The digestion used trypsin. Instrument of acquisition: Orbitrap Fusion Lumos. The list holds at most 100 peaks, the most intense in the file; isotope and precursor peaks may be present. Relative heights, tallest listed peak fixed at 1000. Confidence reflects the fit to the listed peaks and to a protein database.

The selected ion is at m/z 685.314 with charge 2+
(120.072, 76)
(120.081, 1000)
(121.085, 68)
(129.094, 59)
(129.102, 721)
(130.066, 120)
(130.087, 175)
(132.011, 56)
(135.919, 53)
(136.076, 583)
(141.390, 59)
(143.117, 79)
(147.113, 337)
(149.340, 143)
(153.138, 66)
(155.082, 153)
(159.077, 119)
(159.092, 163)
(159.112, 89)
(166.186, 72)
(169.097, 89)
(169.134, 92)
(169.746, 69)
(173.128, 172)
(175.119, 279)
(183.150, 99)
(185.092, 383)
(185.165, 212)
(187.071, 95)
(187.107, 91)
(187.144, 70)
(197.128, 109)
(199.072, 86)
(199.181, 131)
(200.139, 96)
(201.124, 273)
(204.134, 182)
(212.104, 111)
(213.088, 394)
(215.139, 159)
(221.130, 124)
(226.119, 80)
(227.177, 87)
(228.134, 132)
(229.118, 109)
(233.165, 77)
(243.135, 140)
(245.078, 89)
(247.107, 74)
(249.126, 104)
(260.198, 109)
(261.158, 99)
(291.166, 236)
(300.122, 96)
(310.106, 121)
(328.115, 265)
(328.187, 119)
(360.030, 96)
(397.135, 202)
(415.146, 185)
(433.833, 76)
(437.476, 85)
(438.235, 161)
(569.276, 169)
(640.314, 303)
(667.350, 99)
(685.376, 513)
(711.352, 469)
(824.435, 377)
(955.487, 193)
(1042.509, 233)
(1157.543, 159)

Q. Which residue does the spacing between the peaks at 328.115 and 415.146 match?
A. For a gap of 87.031, the match is serine (S), with residue mass 87.032.

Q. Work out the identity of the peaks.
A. 147.113 is y(1), 204.134 is y(2), 291.166 is y(3), 438.235 is y(4), 569.276 is y(5), 640.314 is y(6), 711.352 is y(7), 824.435 is y(8), 955.487 is y(9), 1042.509 is y(10), 1157.543 is y(11), 213.088 is b(2), 328.115 is b(3), 415.146 is b(4), 129.102 is y(1)-H2O, 130.087 is y(1)-NH3, 187.107 is y(2)-NH3, 310.106 is b(3)-H2O, 397.135 is b(4)-H2O, 185.092 is a(2), 300.122 is a(3), 120.081 is F immonium, 121.085 is F immonium M+1

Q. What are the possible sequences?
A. DPN[Deamidated]SMLAAMFSGK, 0.99

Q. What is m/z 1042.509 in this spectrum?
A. The identity of the m/z 1042.509 peak is y(10): the last 10 residues (SMLAAMFSGK), charge 1+.

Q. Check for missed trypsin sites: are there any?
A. None.